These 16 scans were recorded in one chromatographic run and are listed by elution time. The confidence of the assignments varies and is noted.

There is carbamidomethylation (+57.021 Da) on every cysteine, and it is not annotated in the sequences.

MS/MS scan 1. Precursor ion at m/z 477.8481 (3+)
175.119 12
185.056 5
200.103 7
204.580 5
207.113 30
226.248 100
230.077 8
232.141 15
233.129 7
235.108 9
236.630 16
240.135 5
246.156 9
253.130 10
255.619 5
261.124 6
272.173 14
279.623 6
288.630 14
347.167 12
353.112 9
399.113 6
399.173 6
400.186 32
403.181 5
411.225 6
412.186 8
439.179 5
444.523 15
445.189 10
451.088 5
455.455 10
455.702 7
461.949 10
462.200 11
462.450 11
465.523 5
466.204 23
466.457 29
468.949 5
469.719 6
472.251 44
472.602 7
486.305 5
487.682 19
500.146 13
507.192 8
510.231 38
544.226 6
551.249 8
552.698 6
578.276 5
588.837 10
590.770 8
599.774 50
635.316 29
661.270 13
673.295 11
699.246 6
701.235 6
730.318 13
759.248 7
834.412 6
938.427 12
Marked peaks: y1 at 175.119, y2 at 232.141, y4^2 at 255.619, y3 at 347.167, p-98^3 at 445.189, b5-98 at 507.192, y4 at 510.231, b7-98 at 661.270, y5 at 673.295, y6 at 730.318, b7 at 759.248
Proposed peptide: EHGNS[+79.9663]PGYYDGR
How sure: 99%
Lower-ranked matches: n/a

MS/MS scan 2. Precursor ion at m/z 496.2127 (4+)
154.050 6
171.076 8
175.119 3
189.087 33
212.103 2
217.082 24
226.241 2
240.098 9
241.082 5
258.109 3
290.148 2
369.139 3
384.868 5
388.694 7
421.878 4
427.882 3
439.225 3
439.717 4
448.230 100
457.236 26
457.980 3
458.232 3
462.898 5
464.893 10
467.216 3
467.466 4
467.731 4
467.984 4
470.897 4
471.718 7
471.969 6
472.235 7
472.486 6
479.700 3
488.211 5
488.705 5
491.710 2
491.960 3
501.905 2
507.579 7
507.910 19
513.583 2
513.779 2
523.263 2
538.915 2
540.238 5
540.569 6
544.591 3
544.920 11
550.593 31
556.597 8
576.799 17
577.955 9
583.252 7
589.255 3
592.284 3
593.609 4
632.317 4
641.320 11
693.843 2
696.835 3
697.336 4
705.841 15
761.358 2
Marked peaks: y1 at 175.119, a2 at 189.087, b2 at 217.082, y5^2 at 290.148, p-98^4 at 471.718, p-98^4 13C at 471.969, p-18^4 at 491.710, p-17^4 at 491.960, y8^2 at 513.779, y10-98^2 at 576.799, y14^3 at 589.255, y11-98^2 at 641.320, y12-98^2 at 705.841
Proposed peptide: SEEQEEGS[+79.9663]YRKPSYGR
How sure: 80%
Lower-ranked matches: SEEQEEGSYRKPS[+79.9663]YGR - 5%
The doubt is over which residue is modified.

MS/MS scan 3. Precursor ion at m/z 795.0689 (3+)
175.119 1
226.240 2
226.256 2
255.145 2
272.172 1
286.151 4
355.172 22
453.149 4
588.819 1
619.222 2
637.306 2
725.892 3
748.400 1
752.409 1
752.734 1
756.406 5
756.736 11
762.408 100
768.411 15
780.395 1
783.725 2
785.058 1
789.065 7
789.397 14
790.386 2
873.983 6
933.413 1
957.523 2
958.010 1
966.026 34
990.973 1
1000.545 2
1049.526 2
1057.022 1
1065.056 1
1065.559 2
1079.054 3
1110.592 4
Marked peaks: y1 at 175.119, y2-17 at 255.145, y2 at 272.172, b2 at 286.151, b3-98 at 355.172, b3 at 453.149, b5-18 at 619.222, b11^2 at 637.306, y13^2 at 725.892, p-98^3 at 762.408, p-18^3 at 789.065, p-17^3 at 789.397, y16^2 at 873.983, b8 at 933.413, y18^2 at 966.026, b18-18^2 at 990.973, y19-98^2 at 1000.545, y19^2 at 1049.526, y20-98^2 at 1065.056, y20-98^2 13C at 1065.559, y10 at 1110.592
Proposed peptide: RES[+79.9663]PSPAKPSRPSPSQQTIPR
How sure: 90%
Lower-ranked matches: n/a

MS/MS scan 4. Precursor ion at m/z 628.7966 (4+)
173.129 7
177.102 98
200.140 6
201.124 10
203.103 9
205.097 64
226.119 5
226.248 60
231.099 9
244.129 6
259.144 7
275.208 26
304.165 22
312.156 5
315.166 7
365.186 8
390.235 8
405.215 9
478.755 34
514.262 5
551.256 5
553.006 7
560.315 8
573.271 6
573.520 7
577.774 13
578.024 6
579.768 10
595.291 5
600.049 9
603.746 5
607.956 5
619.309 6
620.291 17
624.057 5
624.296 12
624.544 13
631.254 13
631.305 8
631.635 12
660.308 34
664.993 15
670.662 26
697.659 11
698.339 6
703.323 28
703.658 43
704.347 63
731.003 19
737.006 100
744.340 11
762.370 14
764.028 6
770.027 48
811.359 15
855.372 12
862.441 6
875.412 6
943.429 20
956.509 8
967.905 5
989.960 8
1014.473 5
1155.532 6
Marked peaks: int(VT-28) at 173.129, a2 at 177.102, int(AK) at 200.140, int(VT) at 201.124, int(TE-28) at 203.103, b2 at 205.097, int(TE) at 231.099, y4-18^2 at 244.129, y2 at 275.208, b3 at 304.165, y3 at 390.235, b4 at 405.215, y8^2 at 478.755, y20^4 at 553.006, y21^4 at 577.774, y21^4 13C at 578.024, p-18^4 at 624.296, p-17^4 at 624.544, y18^3 at 660.308, y19^3 at 703.323, y19^3 13C at 703.658, y20^3 at 737.006, y14-98^2 at 762.370, y21^3 at 770.027, y14^2 at 811.359, y15^2 at 875.412, y8 at 956.509, y18^2 at 989.960
Proposed peptide: GFVTESAAKPEGTNS[+79.9663]PPEKDDKK
How sure: 75%
Lower-ranked matches: GFVTESAAKPEGT[+79.9663]NSPPEKDDKK - 15%
The doubt is over which residue is modified.

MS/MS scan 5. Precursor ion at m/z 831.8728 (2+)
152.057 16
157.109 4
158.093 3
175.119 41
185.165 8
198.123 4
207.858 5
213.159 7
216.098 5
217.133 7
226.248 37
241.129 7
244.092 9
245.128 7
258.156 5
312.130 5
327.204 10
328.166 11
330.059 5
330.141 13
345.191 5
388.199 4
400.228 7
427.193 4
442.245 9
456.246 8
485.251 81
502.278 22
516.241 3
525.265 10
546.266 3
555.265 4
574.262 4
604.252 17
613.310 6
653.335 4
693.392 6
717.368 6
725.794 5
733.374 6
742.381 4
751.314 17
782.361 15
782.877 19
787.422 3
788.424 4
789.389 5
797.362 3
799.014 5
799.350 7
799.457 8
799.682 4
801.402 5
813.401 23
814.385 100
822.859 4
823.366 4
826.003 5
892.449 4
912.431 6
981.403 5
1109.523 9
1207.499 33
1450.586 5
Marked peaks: y1-18 at 157.109, y1-17 at 158.093, y1 at 175.119, a2 at 185.165, b2 at 213.159, b3 at 327.204, y3 at 400.228, b4 at 456.246, y10-98^2 at 555.265, y10^2 at 604.252, y6-98 at 653.335, y12^2 at 725.794, y6 at 751.314, p-98^2 at 782.877, p-17^2 at 823.366, b8 at 912.431, y8 at 981.403, y10-98 at 1109.523, y10 at 1207.499, y12 at 1450.586
Proposed peptide: LVNEPETEPSS[+79.9663]PQR
How sure: 65%
Lower-ranked matches: LVNEPETEPS[+79.9663]SPQR - 35%
The doubt is over which residue is modified.

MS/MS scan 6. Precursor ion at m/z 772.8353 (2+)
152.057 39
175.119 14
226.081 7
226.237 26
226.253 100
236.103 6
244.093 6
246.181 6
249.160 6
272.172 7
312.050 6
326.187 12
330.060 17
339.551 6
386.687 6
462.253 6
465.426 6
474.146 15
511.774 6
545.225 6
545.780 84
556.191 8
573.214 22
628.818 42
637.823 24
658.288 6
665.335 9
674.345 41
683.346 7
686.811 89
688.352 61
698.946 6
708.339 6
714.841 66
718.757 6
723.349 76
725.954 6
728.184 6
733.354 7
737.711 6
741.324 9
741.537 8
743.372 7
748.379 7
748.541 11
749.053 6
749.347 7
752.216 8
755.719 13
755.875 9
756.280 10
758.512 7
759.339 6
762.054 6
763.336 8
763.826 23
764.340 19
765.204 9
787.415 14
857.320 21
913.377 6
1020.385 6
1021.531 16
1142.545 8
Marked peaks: y2 at 246.181, y4 at 462.253, y10-98^2 at 545.780, y12-98^2 at 637.823, y12^2 at 686.811, y6 at 688.352, b8-98 at 759.339, p-18^2 at 763.826, y7 at 787.415, b8 at 857.320, y9 at 1021.531
Proposed peptide: GDPSS[+79.9663]PHVPEESVK
How sure: 98%
Lower-ranked matches: n/a

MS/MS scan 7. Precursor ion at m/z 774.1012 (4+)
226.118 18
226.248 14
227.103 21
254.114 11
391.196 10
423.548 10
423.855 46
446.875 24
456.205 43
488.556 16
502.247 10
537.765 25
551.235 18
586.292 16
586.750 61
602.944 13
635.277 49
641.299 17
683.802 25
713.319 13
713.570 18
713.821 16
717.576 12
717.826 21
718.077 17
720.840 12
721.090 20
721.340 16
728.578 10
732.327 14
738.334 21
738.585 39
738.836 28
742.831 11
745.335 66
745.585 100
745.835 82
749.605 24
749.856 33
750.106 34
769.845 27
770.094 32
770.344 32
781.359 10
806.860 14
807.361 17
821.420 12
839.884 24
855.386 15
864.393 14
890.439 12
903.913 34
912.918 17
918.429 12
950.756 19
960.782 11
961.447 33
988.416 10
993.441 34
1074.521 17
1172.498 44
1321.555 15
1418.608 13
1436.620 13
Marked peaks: y2-18 at 226.118, y2-17 at 227.103, b3-98 at 254.114, b11^3 at 423.855, b12^3 at 456.205, b13^3 at 488.556, b9-98^2 at 502.247, b10-98^2 at 537.765, b9^2 at 551.235, b11-98^2 at 586.292, b10^2 at 586.750, b11^2 at 635.277, y17^3 at 641.299, b12^2 at 683.802, b13^2 at 732.327, p-98^4 at 749.605, p-98^4 13C at 749.856, p-98^4 13C2 at 750.106, p-17^4 at 769.845, p-17^4 13C at 770.094, p-17^4 13C2 at 770.344, y14-18^2 at 806.860, y14-17^2 at 807.361, y15-18^2 at 855.386, y15^2 at 864.393, y16-18^2 at 903.913, y16^2 at 912.918, b25^3 at 950.756, y17^2 at 961.447, b26^3 at 993.441, b10-98 at 1074.521, b10 at 1172.498, y11-18 at 1321.555, y12-18 at 1418.608, y12 at 1436.620
Proposed peptide: SPS[+79.9663]PLHHHQAPPPPPPQSSFHHEQDQP
How sure: 65%
Lower-ranked matches: S[+79.9663]PSPLHHHQAPPPPPPQSSFHHEQDQP - 25%
The doubt is over which residue is modified.

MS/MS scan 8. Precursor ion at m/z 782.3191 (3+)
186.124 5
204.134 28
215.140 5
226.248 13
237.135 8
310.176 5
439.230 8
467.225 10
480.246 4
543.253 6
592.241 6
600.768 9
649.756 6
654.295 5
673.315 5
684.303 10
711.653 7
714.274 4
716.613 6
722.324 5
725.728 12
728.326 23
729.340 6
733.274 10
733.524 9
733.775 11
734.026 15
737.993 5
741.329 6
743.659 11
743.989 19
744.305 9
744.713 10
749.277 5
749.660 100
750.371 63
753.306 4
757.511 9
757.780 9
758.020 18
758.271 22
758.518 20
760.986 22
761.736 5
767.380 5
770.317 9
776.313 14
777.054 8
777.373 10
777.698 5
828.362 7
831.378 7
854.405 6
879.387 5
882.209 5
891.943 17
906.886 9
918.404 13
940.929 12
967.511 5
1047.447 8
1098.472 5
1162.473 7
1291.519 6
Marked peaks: y2-18 at 186.124, y2 at 204.134, y4 at 480.246, b10-98^2 at 543.253, b10^2 at 592.241, b11-98^2 at 600.768, b11^2 at 649.756, b6-98 at 654.295, y6 at 684.303, b12^2 at 714.274, b7-98 at 741.329, b13-17^2 at 749.277, p-98^3 at 749.660, p-64^3 at 760.986, p-18^3 at 776.313, b8-98 at 828.362, y7 at 831.378, y8-64 at 854.405, y8 at 918.404, y9 at 1047.447, y10-64 at 1098.472, y10 at 1162.473, y11 at 1291.519
Proposed peptide: DAQRNS[+79.9663]SSKEDESFGM[+15.9949]FEGK
How sure: 45%
Lower-ranked matches: DAQRNSS[+79.9663]SKEDESFGM[+15.9949]FEGK - 30%; DAQRNSSS[+79.9663]KEDESFGM[+15.9949]FEGK - 20%
The doubt is over which residue is modified.

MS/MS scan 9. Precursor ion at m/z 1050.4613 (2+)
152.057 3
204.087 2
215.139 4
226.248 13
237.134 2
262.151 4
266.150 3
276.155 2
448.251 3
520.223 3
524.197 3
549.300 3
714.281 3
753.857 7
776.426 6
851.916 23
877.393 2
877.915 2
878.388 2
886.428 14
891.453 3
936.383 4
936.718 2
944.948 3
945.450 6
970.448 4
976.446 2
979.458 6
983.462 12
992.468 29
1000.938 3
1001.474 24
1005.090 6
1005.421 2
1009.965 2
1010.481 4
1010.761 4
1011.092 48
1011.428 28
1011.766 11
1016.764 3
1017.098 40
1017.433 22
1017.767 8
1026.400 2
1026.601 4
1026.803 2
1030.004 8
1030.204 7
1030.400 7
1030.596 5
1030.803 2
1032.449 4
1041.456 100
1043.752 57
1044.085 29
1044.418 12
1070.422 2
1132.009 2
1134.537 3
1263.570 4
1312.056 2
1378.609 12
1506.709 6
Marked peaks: y2 at 262.151, y4 at 448.251, y5 at 549.300, y13^2 at 753.857, y7 at 776.426, y15^2 at 851.916, y16-98^2 at 886.428, y8 at 891.453, p-98^2 at 1001.474, p-18^2 at 1041.456, y10 at 1134.537, y12 at 1378.609, y13 at 1506.709
Proposed peptide: ETS[+79.9663]PVKDENEDNLTSVSR
How sure: 98%
Lower-ranked matches: n/a

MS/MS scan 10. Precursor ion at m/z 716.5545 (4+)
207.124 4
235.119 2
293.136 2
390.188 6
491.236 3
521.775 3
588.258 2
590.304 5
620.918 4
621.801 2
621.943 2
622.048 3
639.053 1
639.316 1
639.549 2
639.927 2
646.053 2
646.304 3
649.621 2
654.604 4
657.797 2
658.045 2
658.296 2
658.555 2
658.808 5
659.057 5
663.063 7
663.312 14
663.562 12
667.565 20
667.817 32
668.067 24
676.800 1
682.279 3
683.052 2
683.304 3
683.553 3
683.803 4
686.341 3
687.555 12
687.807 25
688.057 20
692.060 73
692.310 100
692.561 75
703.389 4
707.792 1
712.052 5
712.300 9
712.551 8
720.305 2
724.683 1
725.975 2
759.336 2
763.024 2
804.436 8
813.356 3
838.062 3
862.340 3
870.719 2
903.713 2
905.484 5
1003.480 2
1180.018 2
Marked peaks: y2 at 293.136, y3 at 390.188, y4 at 491.236, y9^2 at 521.775, y5 at 590.304, y12^2 at 686.341, p-98^4 at 692.060, p-98^4 13C at 692.310, p-98^4 13C2 at 692.561, y6 at 703.389, p-18^4 at 712.052, p-17^4 at 712.300, p-17^4 13C at 712.551, y7 at 804.436, b15-98^2 at 862.340, y8 at 905.484
Proposed peptide: NS[+79.9663]SKDDADRET[+79.9663]LEAEHTTLVTPHH
How sure: 35%
Lower-ranked matches: NS[+79.9663]S[+79.9663]KDDADRETLEAEHTTLVTPHH - 30%; NSS[+79.9663]KDDADRET[+79.9663]LEAEHTTLVTPHH - 20%
The doubt is over which residue is modified.

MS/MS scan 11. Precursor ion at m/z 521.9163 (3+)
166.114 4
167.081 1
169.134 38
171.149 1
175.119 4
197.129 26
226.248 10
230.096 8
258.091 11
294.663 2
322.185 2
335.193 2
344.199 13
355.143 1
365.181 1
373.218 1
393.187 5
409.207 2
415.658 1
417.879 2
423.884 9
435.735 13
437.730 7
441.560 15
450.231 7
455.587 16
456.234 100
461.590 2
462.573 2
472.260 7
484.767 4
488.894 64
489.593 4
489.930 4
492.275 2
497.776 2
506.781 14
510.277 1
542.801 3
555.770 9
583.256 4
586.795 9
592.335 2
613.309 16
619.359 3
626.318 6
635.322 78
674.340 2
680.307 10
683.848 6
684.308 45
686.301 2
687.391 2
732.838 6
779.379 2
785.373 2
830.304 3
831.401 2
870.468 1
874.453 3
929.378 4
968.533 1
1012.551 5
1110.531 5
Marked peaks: y2^2 at 166.114, a2 at 169.134, y1 at 175.119, b2 at 197.129, int(PC-28) at 230.096, int(PC) at 258.091, y5-98^2 at 294.663, y6-98^2 at 344.199, int(PPC) at 355.143, y6^2 at 393.187, y12^3 at 488.894, y9-98^2 at 506.781, y9^2 at 555.770, int(PCPLD) at 583.256, y10-98^2 at 586.795, y11-98^2 at 635.322, int(PPCPLD) at 680.307, y12-98^2 at 683.848, y11^2 at 684.308, y5 at 686.301, y6-98 at 687.391, y12^2 at 732.838, b7 at 779.379, y6 at 785.373, y9-98 at 1012.551, y9 at 1110.531
Proposed peptide: VPPCPLDVS[+79.9663]TSRR
How sure: 55%
Lower-ranked matches: VPPCPLDVSTS[+79.9663]RR - 25%; VPPCPLDVST[+79.9663]SRR - 15%
The doubt is over which residue is modified.

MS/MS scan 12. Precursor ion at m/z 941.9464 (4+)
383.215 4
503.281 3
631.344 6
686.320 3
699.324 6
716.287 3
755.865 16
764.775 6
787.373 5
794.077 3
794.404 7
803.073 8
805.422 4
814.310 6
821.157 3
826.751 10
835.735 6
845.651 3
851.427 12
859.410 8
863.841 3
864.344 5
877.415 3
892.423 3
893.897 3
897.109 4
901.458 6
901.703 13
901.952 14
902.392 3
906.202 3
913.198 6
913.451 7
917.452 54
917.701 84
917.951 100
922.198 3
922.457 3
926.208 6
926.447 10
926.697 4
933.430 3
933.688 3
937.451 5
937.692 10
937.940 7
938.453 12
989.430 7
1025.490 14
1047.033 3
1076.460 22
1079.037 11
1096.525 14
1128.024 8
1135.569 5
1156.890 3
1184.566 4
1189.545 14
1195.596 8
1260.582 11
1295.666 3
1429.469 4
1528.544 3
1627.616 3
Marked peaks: y3 at 383.215, y6 at 686.320, y13^2 at 699.324, y14^2 at 755.865, y7 at 787.373, b22^3 at 835.735, b23^3 at 859.410, y16^2 at 877.415, b24^3 at 897.109, y8 at 902.392, b8-98 at 913.451, p-98^4 at 917.452, p-98^4 13C at 917.701, p-98^4 13C2 at 917.951, p-18^4 at 937.451, p-17^4 at 937.692, p-17^4 13C at 937.940, y9 at 989.430, y10 at 1076.460, b20-98^2 at 1079.037, b20^2 at 1128.024, b21-98^2 at 1135.569, b21^2 at 1184.566, y11 at 1189.545, y12 at 1260.582
Proposed peptide: S[+79.9663]IADM[+15.9949]IQRPHSAGNRPIAQDIHAISSDTSSEHAR
How sure: 80%
Lower-ranked matches: SIADM[+15.9949]IQRPHS[+79.9663]AGNRPIAQDIHAISSDTSSEHAR - 10%
The doubt is over which residue is modified.

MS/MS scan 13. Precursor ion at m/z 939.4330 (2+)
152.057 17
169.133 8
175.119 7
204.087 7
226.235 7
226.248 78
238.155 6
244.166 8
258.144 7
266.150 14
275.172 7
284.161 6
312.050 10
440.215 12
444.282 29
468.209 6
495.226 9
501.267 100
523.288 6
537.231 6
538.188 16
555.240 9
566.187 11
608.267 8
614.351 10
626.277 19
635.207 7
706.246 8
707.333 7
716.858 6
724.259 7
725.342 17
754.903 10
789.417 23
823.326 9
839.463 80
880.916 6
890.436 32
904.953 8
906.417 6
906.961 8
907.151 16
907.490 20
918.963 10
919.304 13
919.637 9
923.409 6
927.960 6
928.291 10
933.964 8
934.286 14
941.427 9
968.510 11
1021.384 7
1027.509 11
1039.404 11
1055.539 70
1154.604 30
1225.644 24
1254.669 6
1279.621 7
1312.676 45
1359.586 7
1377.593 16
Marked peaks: y2-17 at 258.144, int(PVS-18) at 266.150, y2 at 275.172, int(PVS) at 284.161, b5-98 at 468.209, y4 at 501.267, a5 at 538.188, b6-98 at 555.240, b5 at 566.187, y5 at 614.351, b7-98 at 626.277, b6-18 at 635.207, b7-18 at 706.246, b7 at 724.259, b8-98 at 725.342, y14^2 at 754.903, y15-98^2 at 789.417, b8 at 823.326, y7 at 839.463, p-98^2 at 890.436, b10-98 at 941.427, y8 at 968.510, b10-18 at 1021.384, b10 at 1039.404, y9 at 1055.539, y10 at 1154.604, y11 at 1225.644, b13-98 at 1279.621, y12 at 1312.676, b13-18 at 1359.586, b13 at 1377.593
Proposed peptide: SDS[+79.9663]PVSAVSEPQLPEQK
How sure: 90%
Lower-ranked matches: S[+79.9663]DSPVSAVSEPQLPEQK - 10%
The doubt is over which residue is modified.

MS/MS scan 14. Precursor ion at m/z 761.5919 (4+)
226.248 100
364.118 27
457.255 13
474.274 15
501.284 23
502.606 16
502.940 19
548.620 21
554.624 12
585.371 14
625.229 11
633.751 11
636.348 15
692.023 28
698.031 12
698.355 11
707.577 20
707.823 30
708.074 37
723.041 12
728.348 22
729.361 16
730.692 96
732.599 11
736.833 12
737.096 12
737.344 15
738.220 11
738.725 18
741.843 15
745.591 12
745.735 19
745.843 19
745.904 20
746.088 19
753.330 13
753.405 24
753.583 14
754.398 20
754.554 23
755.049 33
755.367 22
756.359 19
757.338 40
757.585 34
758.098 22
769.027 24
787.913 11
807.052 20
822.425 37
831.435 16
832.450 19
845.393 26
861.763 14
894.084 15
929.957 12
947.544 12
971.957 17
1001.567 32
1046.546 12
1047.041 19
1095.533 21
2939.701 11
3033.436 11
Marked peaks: b3 at 364.118, y8^2 at 457.255, y14^3 at 502.606, y14^3 13C at 502.940, b5 at 625.229, y12^2 at 636.348, y25^4 at 707.577, y25^4 13C at 707.823, y25^4 13C2 at 708.074, y20^3 at 730.692, p-98^4 at 737.096, p-98^4 13C at 737.344, p-64^4 at 745.591, p-64^4 13C at 745.843, p-64^4 13C2 at 746.088, y14^2 at 753.405, p-17^4 at 757.338, p-17^4 13C at 757.585, y21^3 at 769.027, y15-98^2 at 787.913, y22^3 at 807.052, y16-98^2 at 831.435, y24^3 at 894.084, y17^2 at 929.957, y20-98^2 at 1046.546, y20-98^2 13C at 1047.041, y20^2 at 1095.533
Proposed peptide: TDM[+15.9949]FNNDPSFVSS[+79.9663]PHSTGIPGSMRPLR
How sure: 90%
Lower-ranked matches: n/a

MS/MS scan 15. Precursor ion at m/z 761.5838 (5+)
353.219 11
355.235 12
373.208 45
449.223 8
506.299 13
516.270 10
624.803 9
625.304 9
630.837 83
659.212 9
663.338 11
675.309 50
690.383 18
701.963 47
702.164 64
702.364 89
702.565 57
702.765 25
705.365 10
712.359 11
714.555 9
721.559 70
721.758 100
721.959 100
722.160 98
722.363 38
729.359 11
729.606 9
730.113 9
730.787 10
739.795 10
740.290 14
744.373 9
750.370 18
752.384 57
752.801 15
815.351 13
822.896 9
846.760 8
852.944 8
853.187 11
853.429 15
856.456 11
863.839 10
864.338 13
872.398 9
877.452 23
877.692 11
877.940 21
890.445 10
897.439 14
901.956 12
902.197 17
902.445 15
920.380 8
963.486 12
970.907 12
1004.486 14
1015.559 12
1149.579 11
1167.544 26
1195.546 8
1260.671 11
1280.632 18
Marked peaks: y7^2 at 449.223, y4 at 516.270, y5 at 663.338, y34^5 at 721.559, y34^5 13C at 721.758, y34^5 13C2 at 721.959, y34^5 13C3 at 722.160, y6 at 750.370, y15^2 at 822.896, y7 at 897.439, y18^2 at 963.486
Proposed peptide: SLPPPITPS[+79.9663]PSISSTAHKPAISSTSGSQLFSFGHFR
How sure: 25%
Lower-ranked matches: SLPPPIT[+79.9663]PSPSISSTAHKPAISSTSGSQLFSFGHFR - 15%
The doubt is over which residue is modified.

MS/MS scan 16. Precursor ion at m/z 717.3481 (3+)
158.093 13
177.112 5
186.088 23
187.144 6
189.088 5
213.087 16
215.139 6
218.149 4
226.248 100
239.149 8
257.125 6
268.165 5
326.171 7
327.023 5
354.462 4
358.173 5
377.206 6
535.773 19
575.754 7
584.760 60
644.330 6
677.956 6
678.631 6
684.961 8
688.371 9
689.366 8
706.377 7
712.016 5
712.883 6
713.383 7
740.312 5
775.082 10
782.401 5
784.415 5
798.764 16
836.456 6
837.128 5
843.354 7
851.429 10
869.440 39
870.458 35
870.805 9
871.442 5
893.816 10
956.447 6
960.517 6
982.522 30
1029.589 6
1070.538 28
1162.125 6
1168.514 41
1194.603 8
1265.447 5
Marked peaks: int(TL-28) at 187.144, int(PD) at 213.087, int(TL) at 215.139, y2 at 218.149, int(LPD) at 326.171, y10-98^2 at 535.773, y10-18^2 at 575.754, y10^2 at 584.760, y6-98 at 644.330, b6-18 at 688.371, b6 at 706.377, y7 at 843.354, b7-18 at 851.429, b7 at 869.440, b8 at 982.522, y10-98 at 1070.538, y10 at 1168.514, b10 at 1194.603
Proposed peptide: KFETLSYLPDLTDS[+79.9663]ELAK
How sure: 80%
Lower-ranked matches: KFETLSYLPDLT[+79.9663]DSELAK - 10%
The doubt is over which residue is modified.

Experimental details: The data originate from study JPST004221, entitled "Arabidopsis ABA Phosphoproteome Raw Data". Material from Arabidopsis thaliana was analysed. Experimental condition: strain: Col-0; genotype: wild type; material: shoot; treatment: abscisic acid (ABA); dose: 50 µM; time: 90 min; extract: phosphopeptide enrichment (HAMMOC). enzyme=trypsin. Instrument: Q Exactive, HCD.